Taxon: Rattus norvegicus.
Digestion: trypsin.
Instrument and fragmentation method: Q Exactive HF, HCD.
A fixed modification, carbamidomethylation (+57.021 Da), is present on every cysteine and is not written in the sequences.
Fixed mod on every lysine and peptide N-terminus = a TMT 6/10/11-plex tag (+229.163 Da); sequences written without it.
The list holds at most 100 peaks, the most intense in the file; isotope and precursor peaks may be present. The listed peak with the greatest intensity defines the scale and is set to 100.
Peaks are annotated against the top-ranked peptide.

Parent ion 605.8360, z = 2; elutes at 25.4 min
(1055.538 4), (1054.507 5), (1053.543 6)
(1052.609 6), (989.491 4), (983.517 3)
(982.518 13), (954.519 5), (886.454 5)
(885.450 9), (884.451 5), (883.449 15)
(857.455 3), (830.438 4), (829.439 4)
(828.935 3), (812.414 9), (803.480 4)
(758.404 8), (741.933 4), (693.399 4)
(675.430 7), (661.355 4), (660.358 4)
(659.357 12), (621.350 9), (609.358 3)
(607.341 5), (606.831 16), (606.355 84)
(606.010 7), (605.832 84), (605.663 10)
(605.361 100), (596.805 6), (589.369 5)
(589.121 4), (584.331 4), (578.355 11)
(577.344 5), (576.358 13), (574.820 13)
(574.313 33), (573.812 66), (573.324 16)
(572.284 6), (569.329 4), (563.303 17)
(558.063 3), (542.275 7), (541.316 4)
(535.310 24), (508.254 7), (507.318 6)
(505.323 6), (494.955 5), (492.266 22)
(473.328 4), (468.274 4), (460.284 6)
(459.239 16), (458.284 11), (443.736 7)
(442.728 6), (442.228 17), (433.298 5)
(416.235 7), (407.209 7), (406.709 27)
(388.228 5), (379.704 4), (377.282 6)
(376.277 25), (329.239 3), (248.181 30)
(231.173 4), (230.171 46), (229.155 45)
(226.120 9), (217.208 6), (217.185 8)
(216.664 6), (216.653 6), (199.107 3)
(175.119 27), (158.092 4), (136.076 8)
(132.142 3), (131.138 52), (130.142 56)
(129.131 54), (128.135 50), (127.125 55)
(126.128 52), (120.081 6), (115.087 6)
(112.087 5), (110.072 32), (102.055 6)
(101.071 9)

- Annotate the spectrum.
  101.071 → immonium Q
110.072 → immonium H
126.128 → reporter
127.125 → reporter
128.135 → reporter
129.131 → reporter
130.142 → reporter
131.138 → reporter
132.142 → reporter isotope
229.155 → y2
230.171 → intact tag
231.173 → intact tag isotope
406.709 → b5^2
407.209 → b5^2 isotope
442.228 → b6^2
442.728 → b6^2 isotope
468.274 → b2
569.329 → b3
605.832 → prec^2
812.414 → b5
883.449 → b6
884.451 → b6 isotope
954.519 → a7
982.518 → b7
983.517 → b7 isotope

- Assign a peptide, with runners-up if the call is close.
  1. THTQDAVPL (confidence 95%)

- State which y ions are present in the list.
  y2.

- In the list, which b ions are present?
  b2, b3, b5, b6 and b7.

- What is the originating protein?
  Fumarate hydratase, mitochondrial (Fh, P14408), residues 231 to 239.